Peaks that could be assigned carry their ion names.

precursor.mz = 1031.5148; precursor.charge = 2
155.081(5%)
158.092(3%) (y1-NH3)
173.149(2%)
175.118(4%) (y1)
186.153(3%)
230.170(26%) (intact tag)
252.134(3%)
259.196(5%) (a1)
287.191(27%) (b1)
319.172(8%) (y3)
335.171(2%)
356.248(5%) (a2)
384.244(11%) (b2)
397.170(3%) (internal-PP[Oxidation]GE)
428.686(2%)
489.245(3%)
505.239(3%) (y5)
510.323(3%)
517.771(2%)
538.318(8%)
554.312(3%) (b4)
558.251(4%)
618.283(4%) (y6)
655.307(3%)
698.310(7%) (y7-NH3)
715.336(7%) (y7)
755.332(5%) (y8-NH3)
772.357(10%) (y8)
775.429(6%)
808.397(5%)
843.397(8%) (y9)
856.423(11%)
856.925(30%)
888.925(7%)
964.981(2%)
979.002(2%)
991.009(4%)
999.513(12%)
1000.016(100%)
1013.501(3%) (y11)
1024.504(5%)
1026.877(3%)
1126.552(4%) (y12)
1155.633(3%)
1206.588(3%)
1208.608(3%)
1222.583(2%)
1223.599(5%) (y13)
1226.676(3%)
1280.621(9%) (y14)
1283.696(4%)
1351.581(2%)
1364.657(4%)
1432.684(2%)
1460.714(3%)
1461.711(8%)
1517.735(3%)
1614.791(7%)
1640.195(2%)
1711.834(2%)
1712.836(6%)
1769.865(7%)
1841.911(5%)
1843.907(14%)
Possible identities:
1. [TMT6plex]-GPP[Oxidation]GPMGPP[Oxidation]GLAGPP[Oxidation]GESGR: 0.40
2. [TMT6plex]-GPPGPM[Oxidation]GPP[Oxidation]GLAGPP[Oxidation]GESGR: 0.30
3. [TMT6plex]-GPPGP[Oxidation]MGPP[Oxidation]GLAGPP[Oxidation]GESGR: 0.05
4. something else: 0.25

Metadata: The sample was prepared from Mus musculus. Organ cryosections UV-crosslinked (254 nm) or not, lysed, poly(A) RNPs captured on LNA2.T beads and RNase-eluted; SP3 digestion, TMT10plex labelling, high-pH fractionation; nano-LC C18 on Orbitrap Fusion Lumos, positive DDA. Recorded for this sample: strain: C57BL/6J; genotype: wild type. The proteins underwent trypsin digestion. For these measurements the instrument was Orbitrap Fusion Lumos.